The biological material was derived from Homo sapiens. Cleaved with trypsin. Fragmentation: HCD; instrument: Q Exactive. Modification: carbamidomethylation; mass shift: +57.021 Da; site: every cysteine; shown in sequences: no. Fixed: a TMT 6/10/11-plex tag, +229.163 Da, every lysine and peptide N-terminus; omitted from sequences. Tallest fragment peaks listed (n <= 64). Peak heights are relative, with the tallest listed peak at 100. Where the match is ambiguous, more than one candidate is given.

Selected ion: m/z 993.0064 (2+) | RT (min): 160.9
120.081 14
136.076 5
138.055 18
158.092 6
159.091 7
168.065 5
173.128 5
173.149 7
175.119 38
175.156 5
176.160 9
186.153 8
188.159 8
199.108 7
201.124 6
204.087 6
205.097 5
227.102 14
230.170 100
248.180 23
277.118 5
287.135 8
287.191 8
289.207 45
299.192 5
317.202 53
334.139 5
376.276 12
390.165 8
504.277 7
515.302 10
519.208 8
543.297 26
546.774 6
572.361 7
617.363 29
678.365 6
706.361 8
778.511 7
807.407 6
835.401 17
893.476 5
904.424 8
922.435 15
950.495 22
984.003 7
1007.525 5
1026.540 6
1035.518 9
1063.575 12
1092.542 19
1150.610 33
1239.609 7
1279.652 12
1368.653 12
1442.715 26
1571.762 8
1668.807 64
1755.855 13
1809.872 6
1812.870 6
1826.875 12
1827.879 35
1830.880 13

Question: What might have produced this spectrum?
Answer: SPEYESLGFELTVER
ID confidence: 99%
Could also be: none

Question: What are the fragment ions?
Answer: {"Imm-F": 120.08, "Imm-Y": 136.08, "y1-NH3": 158.09, "internal SL-CO": 173.13, "y1": 175.12, "internal PE-CO": 199.11, "internal SL": 201.12, "internal GF": 205.10, "internal PE": 227.10, "cleaved tag": 230.17, "internal FE": 277.12, "y2-NH3": 287.14, "a1": 289.21, "b1": 317.20, "internal GFE": 334.14, "internal PEY": 390.17, "y4": 504.28, "a3": 515.30, "internal PEYE": 519.21, "b3": 543.30, "y5": 617.36, "a4": 678.37, "b4": 706.36, "a5": 807.41, "b5": 835.40, "y7": 893.48, "b6-H2O": 904.42, "b6": 922.44, "y8": 950.50, "precursor-H2O^2+": 984.00, "a7": 1007.53, "b7": 1035.52, "y9": 1063.58, "b8": 1092.54, "y10": 1150.61, "b9": 1239.61, "y11": 1279.65, "b10": 1368.65, "y12": 1442.72, "y13": 1571.76, "y14": 1668.81}

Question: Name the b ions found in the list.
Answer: b1, b3, b4, b5, b6, b7, b8, b9 and b10.